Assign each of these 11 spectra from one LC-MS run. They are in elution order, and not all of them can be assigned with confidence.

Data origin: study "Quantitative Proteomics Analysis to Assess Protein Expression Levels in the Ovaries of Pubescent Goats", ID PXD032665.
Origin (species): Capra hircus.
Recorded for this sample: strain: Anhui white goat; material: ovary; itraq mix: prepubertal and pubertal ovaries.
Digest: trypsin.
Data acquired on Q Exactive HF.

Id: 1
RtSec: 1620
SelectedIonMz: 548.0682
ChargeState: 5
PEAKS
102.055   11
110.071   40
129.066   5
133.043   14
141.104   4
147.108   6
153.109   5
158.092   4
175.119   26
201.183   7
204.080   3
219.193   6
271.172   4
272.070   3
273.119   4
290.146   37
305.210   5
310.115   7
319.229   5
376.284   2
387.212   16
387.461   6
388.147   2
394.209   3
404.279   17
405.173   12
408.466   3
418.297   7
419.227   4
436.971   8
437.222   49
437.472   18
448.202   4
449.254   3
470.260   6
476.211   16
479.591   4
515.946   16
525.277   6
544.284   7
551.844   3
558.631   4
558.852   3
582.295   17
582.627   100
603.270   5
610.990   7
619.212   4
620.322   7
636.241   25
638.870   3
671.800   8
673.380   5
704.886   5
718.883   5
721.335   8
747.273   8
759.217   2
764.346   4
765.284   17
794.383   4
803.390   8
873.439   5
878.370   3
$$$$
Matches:
#1 (+304.21)-VHK(+304.21)EC(+71.04)C(+57.02)HGDLLEC(+57.02)ADDR, 90%
Marked peaks:
175.12 → y1 +R
290.15 → y2 +D
405.17 → y3 +D
476.21 → y4 +A
636.24 → y5 +C(+57.02)
765.28 → y6 +E
878.37 → y7 +L
404.28 → b1 +(+304.21)-V
271.17 → b2(2+) +H
551.84 → b4(2+) +K(+304.21)E
638.87 → b5(2+) +C(+71.04)
718.88 → b6(2+) +C(+57.02)
479.59 → b6(3+)
525.28 → b7(3+) +H
544.28 → b8(3+) +G
873.44 → b9(2+) +D
582.63 → b9(3+)
620.32 → b10(3+) +L
158.09 → y1-NH3
273.12 → y2-NH3
388.15 → y3-NH3
619.21 → y5-NH3
310.12 → y5-NH3(2+)
747.27 → y6-H2O
376.28 → a1
102.06 → E immonium
110.07 → H immonium
133.04 → C(cam) immonium
305.21 → cleaved tag

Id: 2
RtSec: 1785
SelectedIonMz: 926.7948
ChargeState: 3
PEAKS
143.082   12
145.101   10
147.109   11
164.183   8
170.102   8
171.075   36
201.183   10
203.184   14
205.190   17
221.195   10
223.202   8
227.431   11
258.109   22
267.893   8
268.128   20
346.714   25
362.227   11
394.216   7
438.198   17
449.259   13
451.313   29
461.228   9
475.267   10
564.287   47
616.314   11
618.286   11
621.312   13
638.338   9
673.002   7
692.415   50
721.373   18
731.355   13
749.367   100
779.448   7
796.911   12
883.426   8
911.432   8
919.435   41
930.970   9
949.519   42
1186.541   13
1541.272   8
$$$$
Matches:
#1 (+304.21)-GSDGQP(+15.99)GPP(+15.99)GPP(+15.99)GTAGFP(+15.99)GSP(+15.99)GAK(+304.21), 35%
Marked peaks:
451.31 → y1 +K(+304.21)
692.42 → y4 +P(+15.99)GA
346.71 → y4(2+)
779.45 → y5 +S
949.52 → y7 +P(+15.99)G
475.27 → y7(2+)
796.91 → y14(2+)
362.23 → b1 +(+304.21)-G
449.26 → b2 +S
564.29 → b3 +D
621.31 → b4 +G
749.37 → b5 +Q
919.44 → b7 +P(+15.99)G
1186.54 → b10 +PP(+15.99)G
731.36 → b5-H2O
721.37 → a5
143.08 → internal-P(+15.99)G-CO
171.08 → internal-P(+15.99)G
268.13 → internal-P(+15.99)GP

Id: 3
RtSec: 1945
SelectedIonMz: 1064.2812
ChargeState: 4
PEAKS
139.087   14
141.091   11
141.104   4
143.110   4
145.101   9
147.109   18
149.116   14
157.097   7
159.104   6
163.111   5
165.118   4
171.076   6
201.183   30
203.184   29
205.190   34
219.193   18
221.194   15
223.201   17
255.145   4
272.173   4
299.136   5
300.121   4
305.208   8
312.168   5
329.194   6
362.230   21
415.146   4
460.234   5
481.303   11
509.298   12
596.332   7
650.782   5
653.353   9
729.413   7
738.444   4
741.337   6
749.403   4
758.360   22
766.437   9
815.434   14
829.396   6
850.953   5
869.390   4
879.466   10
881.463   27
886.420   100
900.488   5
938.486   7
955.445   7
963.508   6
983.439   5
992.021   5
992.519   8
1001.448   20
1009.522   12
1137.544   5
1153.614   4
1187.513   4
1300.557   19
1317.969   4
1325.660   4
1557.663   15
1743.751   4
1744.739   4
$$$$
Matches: no peptide assigned

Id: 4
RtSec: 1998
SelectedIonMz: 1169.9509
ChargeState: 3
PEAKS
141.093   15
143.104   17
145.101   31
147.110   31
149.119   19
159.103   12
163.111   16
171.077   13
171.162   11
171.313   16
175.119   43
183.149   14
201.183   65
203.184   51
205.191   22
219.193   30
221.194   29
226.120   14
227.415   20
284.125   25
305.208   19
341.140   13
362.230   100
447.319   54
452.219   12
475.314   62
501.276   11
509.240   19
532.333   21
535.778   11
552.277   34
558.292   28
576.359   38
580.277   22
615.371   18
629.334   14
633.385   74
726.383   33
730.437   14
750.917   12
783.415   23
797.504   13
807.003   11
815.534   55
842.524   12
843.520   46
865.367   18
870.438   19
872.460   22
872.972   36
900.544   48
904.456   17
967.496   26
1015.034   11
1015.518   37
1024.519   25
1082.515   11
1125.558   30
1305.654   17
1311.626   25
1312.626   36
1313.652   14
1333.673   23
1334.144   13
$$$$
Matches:
#1 (+304.21)-GLTGPIGP(+15.99)P(+15.99)GPAGAP(+15.99)GDK(+304.21)GETGPSGPAGPTGAR, 35%
#2 (+304.21)-GLTGPIGPP(+15.99)GP(+15.99)AGAP(+15.99)GDK(+304.21)GETGPSGPAGPTGAR, 35%
Too few site-determining ions to place the modification firmly.
Marked peaks (top candidate):
175.12 → y1 +R
501.28 → y5
558.29 → y6 +G
629.33 → y7 +A
726.38 → y8 +P
783.42 → y9 +G
870.44 → y10 +S
967.50 → y11 +P
1024.52 → y12 +G
1125.56 → y13 +T
1311.63 → y15 +GE
872.46 → y16(2+) +K(+304.21)
1015.03 → y19(2+) +P(+15.99)GD
362.23 → b1 +(+304.21)-G
475.31 → b2 +L
576.36 → b3 +T
633.39 → b4 +G
730.44 → b5 +P
843.52 → b6 +I
900.54 → b7 +G
615.37 → b4-H2O
447.32 → a2
171.08 → internal-GP(+15.99)
226.12 → internal-GPA
284.13 → internal-GP(+15.99)P(+15.99)
1312.63 → y15 13C

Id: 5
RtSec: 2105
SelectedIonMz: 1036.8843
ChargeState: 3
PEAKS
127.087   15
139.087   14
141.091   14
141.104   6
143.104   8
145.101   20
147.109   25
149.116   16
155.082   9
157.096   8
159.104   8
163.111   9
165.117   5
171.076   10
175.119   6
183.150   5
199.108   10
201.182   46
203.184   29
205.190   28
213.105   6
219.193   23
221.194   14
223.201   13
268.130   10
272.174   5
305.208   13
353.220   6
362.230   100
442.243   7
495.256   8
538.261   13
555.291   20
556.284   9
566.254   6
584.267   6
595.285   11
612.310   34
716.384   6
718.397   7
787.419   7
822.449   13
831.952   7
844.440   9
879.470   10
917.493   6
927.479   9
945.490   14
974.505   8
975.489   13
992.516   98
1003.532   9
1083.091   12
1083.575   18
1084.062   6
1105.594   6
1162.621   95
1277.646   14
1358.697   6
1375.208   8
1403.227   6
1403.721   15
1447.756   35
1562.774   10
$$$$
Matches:
#1 (+304.21)-GPP(+15.99)GSAGTP(+15.99)GK(+304.21)DGLNGLP(+15.99)GPIGP(+15.99)P(+15.99)GPR, 70%
Marked peaks:
175.12 → y1 +R
272.17 → y2 +P
442.24 → y4 +P(+15.99)G
555.29 → y5 +P(+15.99)
612.31 → y6 +G
822.45 → y8 +PI
879.47 → y9 +G
992.52 → y10 +P(+15.99)
1105.59 → y11 +L
1162.62 → y12 +G
362.23 → b1 +(+304.21)-G
716.38 → b5
787.42 → b6 +A
844.44 → b7 +G
945.49 → b8 +T
831.95 → b12(2+)
538.26 → y5-NH3
595.29 → y6-NH3
975.49 → y10-NH3
927.48 → b8-H2O
917.49 → a8
127.09 → internal-GP-CO
155.08 → internal-GP
171.08 → internal-P(+15.99)G
268.13 → internal-PP(+15.99)G

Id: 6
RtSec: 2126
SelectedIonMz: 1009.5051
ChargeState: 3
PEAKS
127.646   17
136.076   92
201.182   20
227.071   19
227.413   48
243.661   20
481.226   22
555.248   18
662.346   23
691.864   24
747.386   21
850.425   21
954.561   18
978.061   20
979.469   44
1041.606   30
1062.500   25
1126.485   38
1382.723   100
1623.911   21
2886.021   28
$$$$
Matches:
#1 (+304.21)-NGGETSEM(+15.99)YLIQPEDSSK(+304.21)PYR isolated at M+1, 90%
Marked peaks:
954.56 → y5
1041.61 → y6 +S
1382.72 → y9 +PED
691.86 → y9(2+)
662.35 → b4
850.43 → b6 +TS
979.47 → b7 +E
1126.49 → b8 +M(+15.99)
747.39 → y10-NH3(2+)
1062.50 → b8-CH4SO
136.08 → Y immonium

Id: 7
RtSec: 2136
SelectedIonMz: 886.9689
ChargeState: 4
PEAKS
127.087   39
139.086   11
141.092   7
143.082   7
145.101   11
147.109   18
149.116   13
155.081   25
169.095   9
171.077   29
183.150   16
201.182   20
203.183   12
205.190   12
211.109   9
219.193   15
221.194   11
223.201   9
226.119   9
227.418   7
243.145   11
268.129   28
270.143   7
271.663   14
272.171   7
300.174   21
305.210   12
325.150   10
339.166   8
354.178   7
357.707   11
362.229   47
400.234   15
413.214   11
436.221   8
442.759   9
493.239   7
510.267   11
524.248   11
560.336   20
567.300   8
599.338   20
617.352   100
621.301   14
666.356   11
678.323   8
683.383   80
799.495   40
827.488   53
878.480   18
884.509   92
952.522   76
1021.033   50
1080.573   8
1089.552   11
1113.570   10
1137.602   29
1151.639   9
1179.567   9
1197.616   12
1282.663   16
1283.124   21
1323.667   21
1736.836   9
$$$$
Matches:
#1 (+304.21)-GPTGPIGPP(+15.99)GPAGQP(+15.99)GDK(+304.21)GEGGAP(+15.99)GVP(+15.99)GIAGPR, 70%
Marked peaks:
272.17 → y2 +PR
400.23 → y4 +AG
683.38 → y7 +P(+15.99)GI
952.52 → y10 +P(+15.99)GV
1080.57 → y12 +GA
1137.60 → y13 +G
1323.67 → y15 +GE
878.48 → y16(2+) +K(+304.21)
1021.03 → y19(2+) +P(+15.99)GD
1113.57 → y21(2+) +GQ
1197.62 → y23(2+) +PA
1282.66 → y25(2+) +P(+15.99)G
362.23 → b1 +(+304.21)-G
560.34 → b3 +PT
617.35 → b4 +G
827.49 → b6 +PI
884.51 → b7 +G
1151.64 → b10 +PP(+15.99)G
666.36 → y7-NH3
599.34 → b4-H2O
799.50 → a6
127.09 → internal-GP-CO
143.08 → internal-P(+15.99)G-CO
155.08 → internal-GP
169.10 → internal-PA
171.08 → internal-P(+15.99)G
211.11 → internal-PP(+15.99)
226.12 → internal-GPA
268.13 → internal-GPP(+15.99)
270.14 → internal-P(+15.99)GV
325.15 → internal-GPP(+15.99)G
339.17 → internal-P(+15.99)GPA
354.18 → internal-PAGQ
436.22 → internal-PP(+15.99)GPA
493.24 → internal-PP(+15.99)GPAG
524.25 → internal-P(+15.99)GPAGQ
305.21 → cleaved tag

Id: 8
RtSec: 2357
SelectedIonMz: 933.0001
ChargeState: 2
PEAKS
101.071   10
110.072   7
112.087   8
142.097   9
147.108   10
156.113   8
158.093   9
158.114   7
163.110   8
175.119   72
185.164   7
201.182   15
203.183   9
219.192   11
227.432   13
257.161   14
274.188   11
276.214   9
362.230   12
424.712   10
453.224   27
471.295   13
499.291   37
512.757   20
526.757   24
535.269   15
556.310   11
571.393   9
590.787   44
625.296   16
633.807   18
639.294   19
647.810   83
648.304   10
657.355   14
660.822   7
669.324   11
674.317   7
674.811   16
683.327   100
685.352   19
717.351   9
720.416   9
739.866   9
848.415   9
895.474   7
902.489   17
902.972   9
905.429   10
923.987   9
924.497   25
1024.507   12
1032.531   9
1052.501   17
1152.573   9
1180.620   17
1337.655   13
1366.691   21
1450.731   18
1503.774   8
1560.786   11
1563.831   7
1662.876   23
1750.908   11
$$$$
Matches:
#1 (+304.21)-H(+57.02)GEYGFQNALIVR, 75%
Marked peaks:
175.12 → y1 +R
274.19 → y2 +V
571.39 → y5 +ALI
1366.69 → y12
499.29 → b1 +(+304.21)-H(+57.02)
556.31 → b2 +G
685.35 → b3 +E
848.42 → b4 +Y
905.43 → b5 +G
1052.50 → b6 +F
526.76 → b6(2+)
590.79 → b7(2+) +Q
647.81 → b8(2+) +N
683.33 → b9(2+) +A
739.87 → b10(2+) +L
158.09 → y1-NH3
257.16 → y2-NH3
639.29 → b8-NH3(2+)
674.32 → b9-H2O(2+)
674.81 → b9-NH3(2+)
471.30 → a1
657.36 → a3
1024.51 → a6
923.99 → p-H2O(2+)
924.50 → p-NH3(2+)
101.07 → Q immonium
110.07 → H immonium
112.09 → R-NH3 immonium

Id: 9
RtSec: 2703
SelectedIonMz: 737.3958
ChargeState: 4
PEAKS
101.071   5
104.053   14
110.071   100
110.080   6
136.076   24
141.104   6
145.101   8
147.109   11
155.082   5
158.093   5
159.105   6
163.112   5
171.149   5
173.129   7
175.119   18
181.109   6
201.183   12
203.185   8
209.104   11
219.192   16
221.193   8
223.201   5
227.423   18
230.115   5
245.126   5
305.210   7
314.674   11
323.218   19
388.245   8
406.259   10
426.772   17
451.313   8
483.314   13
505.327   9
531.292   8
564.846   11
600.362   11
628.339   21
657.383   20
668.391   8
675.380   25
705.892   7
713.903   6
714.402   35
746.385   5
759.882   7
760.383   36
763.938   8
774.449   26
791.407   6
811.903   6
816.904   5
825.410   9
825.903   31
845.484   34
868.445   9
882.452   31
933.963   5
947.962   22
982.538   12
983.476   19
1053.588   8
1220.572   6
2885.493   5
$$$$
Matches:
#1 (+304.21)-K(+304.21)DLYANNVLSGGT(-18.01)TMYPGIADR, 40%
#2 (+304.21)-K(+304.21)DLYANNVLSGGTT(-18.01)MYPGIADR, 40%
Too few site-determining ions to place the modification firmly.
Marked peaks (top candidate):
175.12 → y1 +R
531.29 → y5
628.34 → y6 +P
314.67 → y6(2+)
791.41 → y7 +Y
1220.57 → y12
760.38 → y15(2+) +VLS
426.77 → b2(2+) +(+304.21)-K(+304.21)D
483.31 → b3(2+) +L
564.85 → b4(2+) +Y
600.36 → b5(2+) +A
657.38 → b6(2+) +N
714.40 → b7(2+) +N
763.94 → b8(2+) +V
158.09 → y1-NH3
705.89 → b7-NH3(2+)
104.05 → M immonium
136.08 → Y immonium
305.21 → cleaved tag

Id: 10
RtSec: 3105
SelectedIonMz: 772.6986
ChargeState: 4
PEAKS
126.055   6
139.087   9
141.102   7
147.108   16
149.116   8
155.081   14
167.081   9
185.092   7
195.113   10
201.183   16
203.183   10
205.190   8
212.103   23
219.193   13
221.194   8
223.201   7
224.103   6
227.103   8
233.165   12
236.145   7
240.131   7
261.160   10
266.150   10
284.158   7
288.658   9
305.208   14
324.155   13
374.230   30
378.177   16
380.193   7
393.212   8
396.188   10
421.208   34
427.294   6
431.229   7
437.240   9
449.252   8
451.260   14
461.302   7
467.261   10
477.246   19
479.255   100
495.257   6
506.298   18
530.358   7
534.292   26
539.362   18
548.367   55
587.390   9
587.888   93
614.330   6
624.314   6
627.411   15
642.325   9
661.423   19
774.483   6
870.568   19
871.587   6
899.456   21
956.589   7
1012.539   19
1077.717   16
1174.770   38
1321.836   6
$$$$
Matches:
#1 (+304.21)-C(+71.04)PPPELPGGPSVFIFPPK(+304.21)PK(+304.21), 40%
Marked peaks:
548.37 → y2 +PK(+304.21)
1077.72 → y4 +PK(+304.21)
539.36 → y4(2+)
1174.77 → y5 +P
587.89 → y5(2+)
1321.84 → y6 +F
661.42 → y6(2+)
479.26 → b1 +(+304.21)-C(+71.04)
899.46 → b5
1012.54 → b6 +L
530.36 → y2-H2O
451.26 → a1
155.08 → internal-PG
167.08 → internal-PS-H2O
185.09 → internal-PS
195.11 → internal-PP
212.10 → internal-PGG
227.10 → internal-PE
233.17 → internal-FI-CO
261.16 → internal-FI
266.15 → internal-PSV-H2O
284.16 → internal-PSV
324.16 → internal-PPE
396.19 → internal-PGGPS
421.21 → internal-PPPE
431.23 → internal-PSVF
437.24 → internal-PPEL
495.26 → internal-PGGPSV
534.29 → internal-PPPEL
627.41 → internal-PPK(+304.21)
305.21 → cleaved tag

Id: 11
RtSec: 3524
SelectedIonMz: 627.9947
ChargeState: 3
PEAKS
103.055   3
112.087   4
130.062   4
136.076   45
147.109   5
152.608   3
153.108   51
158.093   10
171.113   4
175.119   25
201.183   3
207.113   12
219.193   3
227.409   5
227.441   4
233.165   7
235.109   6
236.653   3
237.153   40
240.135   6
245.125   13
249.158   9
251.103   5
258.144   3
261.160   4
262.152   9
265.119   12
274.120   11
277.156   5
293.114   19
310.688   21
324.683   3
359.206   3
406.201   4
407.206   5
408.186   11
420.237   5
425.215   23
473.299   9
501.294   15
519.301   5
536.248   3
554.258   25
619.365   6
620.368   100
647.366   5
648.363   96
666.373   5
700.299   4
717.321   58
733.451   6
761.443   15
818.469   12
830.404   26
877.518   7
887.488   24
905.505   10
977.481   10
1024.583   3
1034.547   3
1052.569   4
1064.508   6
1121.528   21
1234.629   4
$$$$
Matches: no peptide assigned